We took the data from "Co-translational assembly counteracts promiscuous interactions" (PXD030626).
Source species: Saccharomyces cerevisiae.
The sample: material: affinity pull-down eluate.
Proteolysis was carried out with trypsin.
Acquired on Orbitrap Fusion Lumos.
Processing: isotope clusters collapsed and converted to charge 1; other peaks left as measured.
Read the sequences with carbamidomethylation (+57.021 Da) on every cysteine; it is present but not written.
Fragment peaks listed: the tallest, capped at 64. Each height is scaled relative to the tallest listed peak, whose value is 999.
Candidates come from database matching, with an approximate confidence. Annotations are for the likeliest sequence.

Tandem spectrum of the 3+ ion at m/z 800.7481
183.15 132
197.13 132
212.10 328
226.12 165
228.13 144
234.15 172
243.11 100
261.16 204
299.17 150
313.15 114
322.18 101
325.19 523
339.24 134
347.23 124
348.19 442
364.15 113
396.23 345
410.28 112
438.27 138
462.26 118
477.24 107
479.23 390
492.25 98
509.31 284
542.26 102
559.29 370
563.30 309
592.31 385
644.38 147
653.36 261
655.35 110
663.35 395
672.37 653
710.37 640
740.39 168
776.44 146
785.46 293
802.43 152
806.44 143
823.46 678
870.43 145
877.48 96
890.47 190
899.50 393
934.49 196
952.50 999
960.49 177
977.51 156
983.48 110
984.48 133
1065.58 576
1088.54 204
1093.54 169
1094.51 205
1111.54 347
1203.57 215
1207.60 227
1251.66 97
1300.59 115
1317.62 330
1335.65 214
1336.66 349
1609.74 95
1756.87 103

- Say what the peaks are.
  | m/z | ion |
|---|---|
| 234.15 | y2 +SK |
| 347.23 | y3 +I |
| 462.26 | y4 +D |
| 563.30 | y5 +T |
| 710.37 | y6 +F |
| 823.46 | y7 +I |
| 952.50 | y8 +E |
| 1065.58 | y9 +L |
| 322.18 | b3 +[Gln->pyro-Glu]-QIP |
| 806.44 | b7 |
| 877.48 | b8 +A |
| 1207.60 | b11 +SEN |
| 1335.65 | b12 +Q |
| 934.49 | y8-H2O |
| 197.13 | a2 |
| 339.24 | int PLK |
| 364.15 | int FTD |
| 477.24 | int IFTD |
| 653.36 | int PLKNEA |
| 1336.66 | b12 iso1 |

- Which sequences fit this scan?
  1. [Gln->pyro-Glu]-QIPLKNEASENQLEIFTDISK (prob. 99%)

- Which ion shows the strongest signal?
  m/z 952.50 is y8: the last 8 residues (EIFTDISK), charge 1+.

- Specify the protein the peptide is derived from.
  Nucleoporin NUP82 (NUP82, P40368), residues 513 to 533.

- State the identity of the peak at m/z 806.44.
  m/z 806.44 is due to b7, that is, the first 7 residues (QIPLKNE), charge 1+.